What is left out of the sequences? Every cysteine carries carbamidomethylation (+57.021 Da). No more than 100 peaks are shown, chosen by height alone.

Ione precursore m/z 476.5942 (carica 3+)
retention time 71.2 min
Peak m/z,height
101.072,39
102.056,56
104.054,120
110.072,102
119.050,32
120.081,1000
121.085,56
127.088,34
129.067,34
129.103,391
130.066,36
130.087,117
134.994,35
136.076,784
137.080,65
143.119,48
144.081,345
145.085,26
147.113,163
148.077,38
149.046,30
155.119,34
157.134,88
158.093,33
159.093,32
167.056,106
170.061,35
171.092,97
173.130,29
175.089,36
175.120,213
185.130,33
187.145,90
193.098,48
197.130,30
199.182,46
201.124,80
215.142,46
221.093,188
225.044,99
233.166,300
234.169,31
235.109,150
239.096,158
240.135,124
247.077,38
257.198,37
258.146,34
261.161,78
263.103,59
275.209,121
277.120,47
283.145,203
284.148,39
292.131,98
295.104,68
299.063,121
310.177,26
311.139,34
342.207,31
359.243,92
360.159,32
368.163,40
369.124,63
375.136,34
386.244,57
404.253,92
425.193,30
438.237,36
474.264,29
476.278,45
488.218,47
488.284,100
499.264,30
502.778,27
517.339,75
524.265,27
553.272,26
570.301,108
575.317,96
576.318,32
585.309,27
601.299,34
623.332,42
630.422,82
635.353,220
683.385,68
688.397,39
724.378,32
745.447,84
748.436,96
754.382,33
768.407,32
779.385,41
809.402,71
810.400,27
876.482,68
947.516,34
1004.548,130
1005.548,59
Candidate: IFYGAMDLIEKK, 99%
Elemental formula: C67H106N14O18S
Theoretical neutral mass: 1426.7530 Da
Error: +5.4 ppm
Organism: Kuenenia stuttgartiensis
Observed mass: 1426.761 Da
Residues the ladder does not order: I1-F2
Peak annotations: 102.056 (immonium E); 104.054 (immonium M); 120.081 (immonium F); 121.085 (immonium F 13C); 129.103 (y1-H2O); 130.087 (y1-NH3); 136.076 (immonium Y); 137.080 (immonium Y 13C); 147.113 (y1); 233.166 (a2); 234.169 (a2 13C); 257.198 (y2-H2O); 261.161 (b2); 275.209 (y2); 292.131 (int. YGA); 360.159 (int. MDL); 368.163 (int. FYG); 375.136 (int. GAMD); 386.244 (y3-H2O); 404.253 (y3); 474.264 (y8²⁺); 502.778 (y9²⁺); 517.339 (y4); 630.422 (y5); 745.447 (y6); 876.482 (y7); 947.516 (y8); 1004.548 (y9); 1005.548 (y9 13C)

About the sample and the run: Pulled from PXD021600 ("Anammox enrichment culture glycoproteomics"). The study covers Candidatus Kuenenia stuttgartensis and Candidatus Brocadia sapporoensis. Bead-beating lysis, TCA precipitation, reduction/alkylation, trypsin digestion, HLB desalting, optional ZIC glycopeptide enrichment or in-gel digestion; nanoLC C18 on Q Exactive Plus, DDA top10 (MS2 17K or 140K resolution). Recorded for this sample: material: enrichment culture biomass. Digestion enzyme: trypsin. Fragmented using HCD.